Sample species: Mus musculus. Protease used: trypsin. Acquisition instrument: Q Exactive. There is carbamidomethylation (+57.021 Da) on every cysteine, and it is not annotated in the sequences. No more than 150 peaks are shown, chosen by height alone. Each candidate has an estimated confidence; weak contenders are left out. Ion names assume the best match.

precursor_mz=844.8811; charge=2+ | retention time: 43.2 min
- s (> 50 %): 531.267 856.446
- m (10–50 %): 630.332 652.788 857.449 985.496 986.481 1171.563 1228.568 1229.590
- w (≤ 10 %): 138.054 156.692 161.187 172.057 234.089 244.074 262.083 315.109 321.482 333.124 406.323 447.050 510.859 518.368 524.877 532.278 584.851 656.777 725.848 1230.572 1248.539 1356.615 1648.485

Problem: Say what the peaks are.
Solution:
- 531.27: y4
- 630.33: y5
- 856.45: y7
- 985.50: y8
- 1171.56: y9
- 1228.57: y10
- 1356.62: y11
- 262.08: b2
- 333.12: b3
- 244.07: b2-H2O
- 315.11: b3-H2O
- 234.09: a2
- 857.45: y7 iso1

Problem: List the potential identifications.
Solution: CTAQGWEPEVPCVR
Conf.: 0.99

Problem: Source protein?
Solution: Complement factor H (Cfh, P06909), residues 374 to 387 (not unique: other genes encoding it, 1).

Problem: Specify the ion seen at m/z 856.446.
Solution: The peak at m/z 856.446 belongs to y7, i.e. the last 7 residues (PEVPCVR), charge 1+.

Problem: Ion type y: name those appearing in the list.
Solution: y4, y5, y7, y8, y9, y10 and y11.